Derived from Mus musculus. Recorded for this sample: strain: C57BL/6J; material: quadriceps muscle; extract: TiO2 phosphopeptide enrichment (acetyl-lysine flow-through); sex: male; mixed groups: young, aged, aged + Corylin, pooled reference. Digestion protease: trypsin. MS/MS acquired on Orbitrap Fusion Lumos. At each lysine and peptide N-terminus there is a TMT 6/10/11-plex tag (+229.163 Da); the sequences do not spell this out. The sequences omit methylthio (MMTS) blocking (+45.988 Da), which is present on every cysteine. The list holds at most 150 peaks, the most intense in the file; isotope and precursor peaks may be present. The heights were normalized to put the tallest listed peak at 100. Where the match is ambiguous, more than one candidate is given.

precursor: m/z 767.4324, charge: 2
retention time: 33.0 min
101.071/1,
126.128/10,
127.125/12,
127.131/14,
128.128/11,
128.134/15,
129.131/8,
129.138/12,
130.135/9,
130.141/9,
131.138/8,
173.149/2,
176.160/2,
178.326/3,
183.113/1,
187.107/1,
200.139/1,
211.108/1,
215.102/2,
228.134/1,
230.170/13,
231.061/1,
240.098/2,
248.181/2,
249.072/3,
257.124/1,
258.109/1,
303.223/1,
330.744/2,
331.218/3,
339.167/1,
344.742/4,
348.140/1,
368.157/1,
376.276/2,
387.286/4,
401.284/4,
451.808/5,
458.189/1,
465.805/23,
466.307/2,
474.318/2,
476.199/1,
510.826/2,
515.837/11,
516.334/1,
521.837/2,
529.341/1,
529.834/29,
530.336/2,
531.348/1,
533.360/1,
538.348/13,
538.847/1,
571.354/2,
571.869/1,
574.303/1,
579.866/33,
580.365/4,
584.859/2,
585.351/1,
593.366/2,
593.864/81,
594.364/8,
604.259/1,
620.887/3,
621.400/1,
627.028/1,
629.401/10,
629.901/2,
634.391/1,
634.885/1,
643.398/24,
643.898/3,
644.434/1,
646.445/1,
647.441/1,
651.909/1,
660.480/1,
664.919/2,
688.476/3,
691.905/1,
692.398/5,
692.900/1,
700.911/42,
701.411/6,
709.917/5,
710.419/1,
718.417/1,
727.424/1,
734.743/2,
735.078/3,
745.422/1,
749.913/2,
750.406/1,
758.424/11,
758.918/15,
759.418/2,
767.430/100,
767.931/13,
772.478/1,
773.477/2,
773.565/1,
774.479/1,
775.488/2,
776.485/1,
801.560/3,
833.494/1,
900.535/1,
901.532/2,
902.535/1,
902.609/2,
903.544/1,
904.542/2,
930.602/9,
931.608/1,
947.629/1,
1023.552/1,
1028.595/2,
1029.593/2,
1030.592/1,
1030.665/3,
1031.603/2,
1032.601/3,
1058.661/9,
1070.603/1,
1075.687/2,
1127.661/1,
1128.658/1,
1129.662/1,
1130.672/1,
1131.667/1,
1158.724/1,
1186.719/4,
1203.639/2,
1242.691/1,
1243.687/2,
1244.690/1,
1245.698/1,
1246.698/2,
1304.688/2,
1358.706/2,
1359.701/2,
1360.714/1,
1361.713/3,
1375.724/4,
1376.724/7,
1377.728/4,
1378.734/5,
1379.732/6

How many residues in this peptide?
Residue count: 9.

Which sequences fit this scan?
TKLEQQVDD
Conf.: very high, 99%
Alternatives: none

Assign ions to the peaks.
101.071 imm(Q), 126.128 tag reporter, 127.125 tag reporter, 127.131 tag reporter, 128.128 tag reporter, 128.134 tag reporter, 129.131 tag reporter, 129.138 tag reporter, 130.135 tag reporter, 130.141 tag reporter, 131.138 tag reporter, 187.107 VD-CO internal, 200.139 QV-CO internal, 215.102 VD internal, 228.134 QV internal, 230.170 tag ion, 231.061 y2-H2O, 240.098 EQ-H2O internal, 249.072 y2, 257.124 QQ internal, 258.109 EQ internal, 303.223 a1, 331.218 b1, 348.140 y3, 458.189 y4-H2O, 465.805 b4(2+), 466.307 b4(2+) M+1, 476.199 y4, 529.834 b5(2+), 530.336 b5(2+) M+1, 584.859 b6-H2O(2+), 585.351 b6-NH3(2+), 593.864 b6(2+), 594.364 b6(2+) M+1, 604.259 y5, 634.391 b7-H2O(2+), 634.885 b7-NH3(2+), 643.398 b7(2+), 643.898 b7(2+) M+1, 660.480 a2, 688.476 b2, 691.905 b8-H2O(2+), 692.398 b8-NH3(2+), 692.900 b8-NH3(2+) M+1, 700.911 b8(2+), 701.411 b8(2+) M+1, 758.424 precursor-H2O(2+), 758.918 precursor-NH3(2+), 759.418 precursor-NH3(2+) M+1, 767.430 precursor(2+), 767.931 precursor(2+) M+1, 773.565 a3, 801.560 b3, 902.609 a4, 930.602 b4, 931.608 b4 M+1, 1030.665 a5, 1058.661 b5, 1158.724 a6, 1186.719 b6, 1203.639 y8

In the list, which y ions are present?
y2, y3, y4, y5 and y8.